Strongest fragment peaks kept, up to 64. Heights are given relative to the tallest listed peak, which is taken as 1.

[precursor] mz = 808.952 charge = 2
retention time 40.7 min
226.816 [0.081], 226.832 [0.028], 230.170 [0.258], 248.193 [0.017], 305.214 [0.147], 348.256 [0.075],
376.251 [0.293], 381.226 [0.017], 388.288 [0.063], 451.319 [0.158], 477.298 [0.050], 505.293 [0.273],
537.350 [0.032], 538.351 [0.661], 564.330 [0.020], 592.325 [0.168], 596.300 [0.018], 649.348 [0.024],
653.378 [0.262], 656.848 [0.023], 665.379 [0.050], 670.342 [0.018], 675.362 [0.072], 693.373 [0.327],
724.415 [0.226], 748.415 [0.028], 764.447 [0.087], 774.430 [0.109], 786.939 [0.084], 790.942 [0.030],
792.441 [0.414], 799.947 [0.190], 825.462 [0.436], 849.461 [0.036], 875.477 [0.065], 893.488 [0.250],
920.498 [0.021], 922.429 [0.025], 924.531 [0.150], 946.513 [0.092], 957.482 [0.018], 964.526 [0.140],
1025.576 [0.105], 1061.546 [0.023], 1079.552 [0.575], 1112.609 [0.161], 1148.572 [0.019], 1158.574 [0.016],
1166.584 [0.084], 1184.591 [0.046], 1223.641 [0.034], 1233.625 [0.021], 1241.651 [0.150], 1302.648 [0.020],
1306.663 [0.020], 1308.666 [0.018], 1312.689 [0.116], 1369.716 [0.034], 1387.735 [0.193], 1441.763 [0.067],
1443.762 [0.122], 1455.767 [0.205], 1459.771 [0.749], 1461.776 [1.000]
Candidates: {"(+304.21)-AESTVTADSK(+304.21)": "very strong, 99%"}
Formula: C56[13C]14H119N13[15N]4O25
Theoretical neutral mass: 1615.8914 Da
Matched intensity: 63%
Backbone bonds with an ion: 9 of 9
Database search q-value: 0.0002
Precursor neutral mass: 1615.889 Da
Residues whose order the peaks leave open: none
Annotation:
tag ion: 305.214
a1: 348.256
b1: 376.251
y1: 451.319
a2: 477.298
b2: 505.293
y2: 538.351
a3: 564.330
b3: 592.325
y3: 653.378
a4: 665.379
b4-18: 675.362
b4: 693.373
y4: 724.415
a5: 764.447
b5-18: 774.430
b5: 792.441
precursor-18^2: 799.947
y5: 825.462
b6-18: 875.477
b6: 893.488
y6: 924.531
b7-18: 946.513
b7: 964.526
y7: 1025.576
b8-18: 1061.546
b8: 1079.552
y8: 1112.609
b9-18: 1148.572
b9: 1166.584
y9-18: 1223.641
y9: 1241.651

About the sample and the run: Cleaved with trypsin. The instrument was Orbitrap Fusion Lumos.